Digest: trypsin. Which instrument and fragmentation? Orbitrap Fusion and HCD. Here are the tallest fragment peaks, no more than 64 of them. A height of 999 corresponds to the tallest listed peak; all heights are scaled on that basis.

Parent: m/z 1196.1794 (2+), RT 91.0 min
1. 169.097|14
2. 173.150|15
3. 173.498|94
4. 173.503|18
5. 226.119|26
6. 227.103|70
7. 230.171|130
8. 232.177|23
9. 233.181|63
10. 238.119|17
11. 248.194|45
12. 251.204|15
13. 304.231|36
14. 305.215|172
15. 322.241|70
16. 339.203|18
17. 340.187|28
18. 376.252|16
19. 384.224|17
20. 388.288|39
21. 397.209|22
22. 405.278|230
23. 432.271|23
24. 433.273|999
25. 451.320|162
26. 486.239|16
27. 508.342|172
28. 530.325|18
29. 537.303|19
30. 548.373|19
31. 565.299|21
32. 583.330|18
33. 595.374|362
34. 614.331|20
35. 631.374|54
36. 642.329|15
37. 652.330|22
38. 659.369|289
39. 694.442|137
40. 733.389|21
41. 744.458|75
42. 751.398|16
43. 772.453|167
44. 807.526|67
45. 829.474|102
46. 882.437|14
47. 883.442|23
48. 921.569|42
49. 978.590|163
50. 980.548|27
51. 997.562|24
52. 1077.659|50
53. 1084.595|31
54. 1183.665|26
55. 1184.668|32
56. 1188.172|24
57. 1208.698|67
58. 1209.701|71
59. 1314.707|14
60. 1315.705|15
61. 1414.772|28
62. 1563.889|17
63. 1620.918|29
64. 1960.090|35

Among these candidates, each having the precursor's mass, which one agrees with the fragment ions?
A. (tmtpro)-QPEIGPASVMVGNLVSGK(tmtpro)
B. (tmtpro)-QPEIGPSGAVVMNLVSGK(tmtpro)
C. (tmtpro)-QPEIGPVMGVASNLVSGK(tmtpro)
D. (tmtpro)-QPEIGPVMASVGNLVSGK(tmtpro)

The answer is (tmtpro)-QPEIGPASVMVGNLVSGK(tmtpro), option A. Compare the matched b and y ions: 18 for A, 11 for B, 11 for C and 14 for D.

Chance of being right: 0.99
Fragment annotation:
| m/z | ion |
|---|---|
| 169.10 | int(PA) |
| 226.12 | int(GPA) |
| 227.10 | int(PE) |
| 305.22 | cleaved tag |
| 339.20 | int(IGPA) |
| 340.19 | int(PEI) |
| 384.22 | int(VGNL) |
| 397.21 | int(PEIG) |
| 405.28 | a1 |
| 433.27 | b1 |
| 451.32 | y1 |
| 486.24 | int(PASVM) |
| 508.34 | y2 |
| 530.33 | b2 |
| 565.30 | int(PEIGPA) |
| 595.37 | y3 |
| 631.37 | a3 |
| 659.37 | b3 |
| 694.44 | y4 |
| 744.46 | a4 |
| 772.45 | b4 |
| 807.53 | y5 |
| 829.47 | b5 |
| 921.57 | y6 |
| 978.59 | y7 |
| 997.56 | b7 |
| 1077.66 | y8 |
| 1084.60 | b8 |
| 1183.67 | b9 |
| 1184.67 | b9+i |
| 1208.70 | y9 |
| 1209.70 | y9+i |
| 1314.71 | b10 |
| 1315.71 | b10+i |